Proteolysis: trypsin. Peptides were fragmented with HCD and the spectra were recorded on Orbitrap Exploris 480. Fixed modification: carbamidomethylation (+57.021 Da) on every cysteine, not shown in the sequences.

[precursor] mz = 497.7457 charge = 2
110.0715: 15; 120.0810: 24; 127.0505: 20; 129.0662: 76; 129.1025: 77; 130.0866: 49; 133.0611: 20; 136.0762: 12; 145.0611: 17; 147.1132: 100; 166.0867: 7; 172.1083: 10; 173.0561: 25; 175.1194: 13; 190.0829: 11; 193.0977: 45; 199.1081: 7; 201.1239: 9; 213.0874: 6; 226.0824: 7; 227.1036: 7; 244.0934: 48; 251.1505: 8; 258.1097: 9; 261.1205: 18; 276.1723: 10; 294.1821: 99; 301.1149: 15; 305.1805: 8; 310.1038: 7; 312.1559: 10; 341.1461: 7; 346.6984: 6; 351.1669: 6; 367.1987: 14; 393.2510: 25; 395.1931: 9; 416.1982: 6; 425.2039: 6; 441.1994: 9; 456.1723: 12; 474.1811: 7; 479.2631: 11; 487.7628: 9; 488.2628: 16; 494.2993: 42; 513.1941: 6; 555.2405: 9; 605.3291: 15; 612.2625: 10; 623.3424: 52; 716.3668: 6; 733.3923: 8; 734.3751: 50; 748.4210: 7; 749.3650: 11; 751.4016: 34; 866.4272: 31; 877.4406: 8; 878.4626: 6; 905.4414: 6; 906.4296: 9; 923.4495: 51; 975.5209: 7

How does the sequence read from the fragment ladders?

Since the precursor at m/z 497.7457 has charge 2+, its neutral mass is 993.477 Da.

In the y series, reading runs from the C-terminus and begins at water plus a proton (19.018):
y1 147.1132: +128.0954 = K
y2 294.1821: +147.0689 = F
y3 393.2510: +99.0689 = V
y4 494.2993: +101.0483 = T
y5 623.3424: +129.0431 = E
y6 751.4016: +128.0592 = Q
y7 866.4272: +115.0256 = D
y8 923.4495: +57.0223 = G
Mass difference, last y ion to MH+: 71.03 = A

The b-ion series, read from the N-terminus, with a start of 1.007 (one proton):
b? 129.0662: +128.0589 = a gap that fits Q, or A + G (order open)
b? 244.0934: +115.0272 = D

Record: peptide AGDQETVFK, matched; mass 993.477 Da, calculated.

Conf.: firm, 99%
Peak identities: 147.1132 y1, 294.1821 y2, 393.2510 y3, 494.2993 y4, 623.3424 y5, 751.4016 y6, 866.4272 y7, 923.4495 y8, 129.0662 b2, 244.0934 b3, 129.1025 y1-18, 130.0866 y1-17, 276.1723 y2-18, 605.3291 y5-18, 733.3923 y6-18, 734.3751 y6-17, 367.1987 y6-18^2, 425.2039 y7-17^2, 905.4414 y8-18, 906.4296 y8-17, 226.0824 b3-18, 145.0611 internal GD-28, 173.0561 internal GD, 201.1239 internal TV, 258.1097 internal QE, 301.1149 internal GDQ, 474.1811 internal DQET, 120.0810 imm(F)